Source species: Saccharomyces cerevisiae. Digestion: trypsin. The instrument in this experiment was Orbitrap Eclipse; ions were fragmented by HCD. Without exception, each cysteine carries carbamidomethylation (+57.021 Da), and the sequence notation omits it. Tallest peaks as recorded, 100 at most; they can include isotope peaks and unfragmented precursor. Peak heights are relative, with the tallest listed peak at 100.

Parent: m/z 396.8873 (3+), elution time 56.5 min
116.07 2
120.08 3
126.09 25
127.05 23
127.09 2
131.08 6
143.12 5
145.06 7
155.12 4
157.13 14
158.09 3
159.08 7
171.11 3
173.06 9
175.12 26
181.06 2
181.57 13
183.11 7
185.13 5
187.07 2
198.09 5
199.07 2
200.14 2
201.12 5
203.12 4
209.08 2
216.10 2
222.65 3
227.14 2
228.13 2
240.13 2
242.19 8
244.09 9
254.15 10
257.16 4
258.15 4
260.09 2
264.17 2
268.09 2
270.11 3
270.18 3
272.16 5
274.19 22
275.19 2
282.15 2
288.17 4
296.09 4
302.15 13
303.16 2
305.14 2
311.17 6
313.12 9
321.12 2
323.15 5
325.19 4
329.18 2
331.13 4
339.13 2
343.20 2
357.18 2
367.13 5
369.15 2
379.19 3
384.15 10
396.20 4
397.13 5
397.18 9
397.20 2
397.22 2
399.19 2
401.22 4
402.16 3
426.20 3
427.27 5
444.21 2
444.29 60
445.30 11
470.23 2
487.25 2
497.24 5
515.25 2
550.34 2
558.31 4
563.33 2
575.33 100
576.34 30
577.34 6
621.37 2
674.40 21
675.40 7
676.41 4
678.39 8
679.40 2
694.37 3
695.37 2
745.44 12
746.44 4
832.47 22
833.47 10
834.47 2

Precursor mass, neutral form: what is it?
With 1.00728 as the proton mass, (m/z − 1.00728) × 3 = 1187.640 Da.

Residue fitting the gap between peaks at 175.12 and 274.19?
Peak-to-peak difference 99.07; matches valine (V), residue mass 99.07.

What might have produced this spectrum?
GDALSAVMK[Acetyl]VR 0.99

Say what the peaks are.
126.09 is imm K(ac)-NH3, 127.09 is imm K(ac)-NH3 13C, 131.08 is internal SA-CO, 143.12 is imm K(ac), 145.06 is a2, 157.13 is internal AL-CO, 158.09 is y1-NH3, 159.08 is internal SA, 171.11 is internal AV, 173.06 is b2, 175.12 is y1, 183.11 is internal LS-H2O, 185.13 is internal AL, 187.07 is internal DA, 201.12 is internal LS, 216.10 is a3, 222.65 is y3²⁺, 240.13 is internal SAV-H2O, 242.19 is internal K[Acetyl]V-CO, 244.09 is b3, 254.15 is internal ALS-H2O, 257.16 is y2-NH3, 258.15 is internal SAV, 270.18 is internal K[Acetyl]V, 272.16 is internal ALS, 274.19 is y2, 275.19 is y2 13C, 288.17 is y4²⁺, 302.15 is internal MK[Acetyl], 303.16 is internal MK[Acetyl] 13C, 329.18 is a4, 343.20 is internal ALSA, 357.18 is b4, 401.22 is internal VMK[Acetyl], 426.20 is b5-H2O, 427.27 is y3-NH3, 444.21 is b5, 444.29 is y3, 445.30 is y3 13C, 487.25 is a6, 497.24 is b6-H2O, 515.25 is b6, 558.31 is y4-NH3, 575.33 is y4, 576.34 is y4 13C, 577.34 is y4 13C2, 674.40 is y5, 675.40 is y5 13C, 676.41 is y5 13C2, 745.44 is y6, 746.44 is y6 13C, 832.47 is y7, 833.47 is y7 13C, 834.47 is y7 13C2

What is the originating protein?
Asparagine--tRNA ligase, cytoplasmic (DED81, P38707), residues 244 to 254.

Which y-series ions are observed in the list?
y1, y2, y3, y4, y5, y6 and y7.

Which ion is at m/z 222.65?
m/z 222.65 is due to y3²⁺, that is, the last 3 residues (KVR), charge 2+.

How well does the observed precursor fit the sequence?
m/z (calc) = 396.8850; error = +5.7 ppm.